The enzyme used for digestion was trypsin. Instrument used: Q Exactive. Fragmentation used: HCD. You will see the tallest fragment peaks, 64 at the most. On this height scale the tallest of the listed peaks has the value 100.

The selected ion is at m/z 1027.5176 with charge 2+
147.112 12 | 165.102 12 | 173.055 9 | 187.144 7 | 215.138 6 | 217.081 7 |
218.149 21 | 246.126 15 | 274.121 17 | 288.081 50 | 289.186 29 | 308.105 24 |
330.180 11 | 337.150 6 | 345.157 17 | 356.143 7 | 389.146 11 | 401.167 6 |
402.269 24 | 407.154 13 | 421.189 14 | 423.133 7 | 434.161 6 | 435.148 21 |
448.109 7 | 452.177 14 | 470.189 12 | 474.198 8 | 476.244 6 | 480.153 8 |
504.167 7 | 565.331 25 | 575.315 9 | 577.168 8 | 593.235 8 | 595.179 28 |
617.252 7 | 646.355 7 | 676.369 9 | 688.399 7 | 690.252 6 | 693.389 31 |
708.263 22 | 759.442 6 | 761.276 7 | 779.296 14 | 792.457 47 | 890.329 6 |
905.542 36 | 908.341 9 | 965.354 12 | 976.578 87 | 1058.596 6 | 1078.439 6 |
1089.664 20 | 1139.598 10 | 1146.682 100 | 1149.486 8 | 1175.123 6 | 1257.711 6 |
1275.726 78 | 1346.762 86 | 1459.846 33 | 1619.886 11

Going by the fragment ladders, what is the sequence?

From precursor m/z 1027.5176 and charge 2+, the neutral mass comes to 2053.021 Da.

For the y series, read from the C-terminus and start from water plus a proton (19.018):
y1 147.112: +128.094 = K
y2 218.149: +71.037 = A
y3 289.186: +71.037 = A
y4 402.269: +113.083 = L/I
y5 565.331: +163.062 = Y
y6 693.389: +128.058 = Q
y7 792.457: +99.068 = V
y8 905.542: +113.085 = L/I
y9 976.578: +71.036 = A
y10 1089.664: +113.086 = L/I
y11 1146.682: +57.018 = G
y12 1275.726: +129.044 = E
y13 1346.762: +71.036 = A
y14 1459.846: +113.084 = L/I
y15 1619.886: +160.040 = C(+57.02)
Remaining mass between the last y ion and MH+: 434.14 = an unresolved gap

Beginning at a proton (1.007), read the b ions from the N-terminus:
b2 173.055: +172.048 = a gap that fits D + G (order open)
b3 288.081: +115.026 = D
b4 435.148: +147.067 = F
b5 595.179: +160.031 = C(+57.02)
b6 708.263: +113.084 = L/I
b7 779.296: +71.033 = A
b8 908.341: +129.045 = E
b9 965.354: +57.013 = G
b10 1078.439: +113.085 = L/I
b11 1149.486: +71.047 = A

From these steps alone: {172.048}DFC[Carbamidomethyl]LAEGLALVQYLAAK. Read L as L or I.

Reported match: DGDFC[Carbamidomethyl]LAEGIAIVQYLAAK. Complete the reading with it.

172.048: DG, 172.048 by calculation
Total: 2053.019 Da calculated, 2053.021 Da from the precursor.

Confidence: 99%
Ions assigned:
y1: 147.112
b2: 173.055
y2: 218.149
internal-C[Carbamidomethyl]L-CO: 246.126
internal-C[Carbamidomethyl]L: 274.121
b3: 288.081
y3: 289.186
internal-FC[Carbamidomethyl]: 308.105
internal-C[Carbamidomethyl]LA: 345.157
y4: 402.269
a4: 407.154
internal-FC[Carbamidomethyl]L: 421.189
internal-DFC[Carbamidomethyl]: 423.133
b4: 435.148
internal-C[Carbamidomethyl]LAE: 474.198
internal-GDFC[Carbamidomethyl]: 480.153
y5: 565.331
b5-H2O: 577.168
b5: 595.179
y6-NH3: 676.369
b6-H2O: 690.252
y6: 693.389
b6: 708.263
b7: 779.296
y7: 792.457
b8-H2O: 890.329
y8: 905.542
b8: 908.341
b9: 965.354
y9: 976.578
b10: 1078.439
y10: 1089.664
y11: 1146.682
b11: 1149.486
y12-H2O: 1257.711
y12: 1275.726
y13: 1346.762
y14: 1459.846
y15: 1619.886